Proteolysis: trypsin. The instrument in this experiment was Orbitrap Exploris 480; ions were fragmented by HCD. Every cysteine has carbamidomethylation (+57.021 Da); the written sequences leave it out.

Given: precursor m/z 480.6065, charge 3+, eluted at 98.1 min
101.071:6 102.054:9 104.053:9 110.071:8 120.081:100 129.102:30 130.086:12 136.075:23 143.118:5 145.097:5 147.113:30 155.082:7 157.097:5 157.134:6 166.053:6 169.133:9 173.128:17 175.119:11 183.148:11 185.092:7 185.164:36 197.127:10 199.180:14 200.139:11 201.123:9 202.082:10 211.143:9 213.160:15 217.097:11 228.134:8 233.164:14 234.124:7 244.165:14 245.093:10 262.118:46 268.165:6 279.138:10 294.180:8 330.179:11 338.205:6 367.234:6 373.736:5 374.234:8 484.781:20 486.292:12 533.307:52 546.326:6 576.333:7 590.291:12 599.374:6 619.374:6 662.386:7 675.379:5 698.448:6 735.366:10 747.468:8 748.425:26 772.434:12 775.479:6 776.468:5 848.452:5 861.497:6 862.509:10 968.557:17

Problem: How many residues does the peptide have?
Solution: A total of 12 residues.

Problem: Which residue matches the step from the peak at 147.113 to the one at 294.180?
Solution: A difference of 147.067 is observed; it matches phenylalanine (F), residue mass 147.068.

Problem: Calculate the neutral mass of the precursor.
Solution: Subtract 1.00728 from the m/z and multiply the result by 3: 1438.798 Da.

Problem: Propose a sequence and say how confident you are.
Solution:
1. FNLPPVDIHLFK (confident, 99%)

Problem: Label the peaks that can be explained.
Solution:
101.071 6 ?
102.054 9 ?
104.053 9 ?
110.071 8 Imm-H
120.081 100 Imm-F
129.102 30 y1-H2O
130.086 12 y1-NH3
136.075 23 ?
143.118 5 ?
145.097 5 ?
147.113 30 y1
155.082 7 ?
157.097 5 ?
157.134 6 ?
166.053 6 ?
169.133 9 ?
173.128 17 ?
175.119 11 ?
183.148 11 ?
185.092 7 ?
185.164 36 ?
197.127 10 ?
199.180 14 ?
200.139 11 ?
201.123 9 ?
202.082 10 ?
211.143 9 ?
213.160 15 ?
217.097 11 ?
228.134 8 ?
233.164 14 ?
234.124 7 a2
244.165 14 ?
245.093 10 b2-NH3
262.118 46 b2
268.165 6 ?
279.138 10 ?
294.180 8 y2
330.179 11 ?
338.205 6 ?
367.234 6 ?
373.736 5 ?
374.234 8 ?
484.781 20 y8++
486.292 12 ?
533.307 52 y9++
546.326 6 ?
576.333 7 ?
590.291 12 ?
599.374 6 ?
619.374 6 ?
662.386 7 ?
675.379 5 internal PVDIHL
698.448 6 ?
735.366 10 ?
747.468 8 ?
748.425 26 ?
772.434 12 y6
775.479 6 ?
776.468 5 ?
848.452 5 ?
861.497 6 ?
862.509 10 ?
968.557 17 y8

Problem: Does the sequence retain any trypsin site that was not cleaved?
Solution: Zero.

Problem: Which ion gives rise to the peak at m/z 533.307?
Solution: m/z 533.307 is labelled y9++, which refers to the last 9 residues (PPVDIHLFK), charge 2+.

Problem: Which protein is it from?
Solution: 4-diphosphocytidyl-2-C-methyl-D-erythritol kinase (ispE, A0A6N2SG14, Bacteroides intestinalis), residues 80 to 91.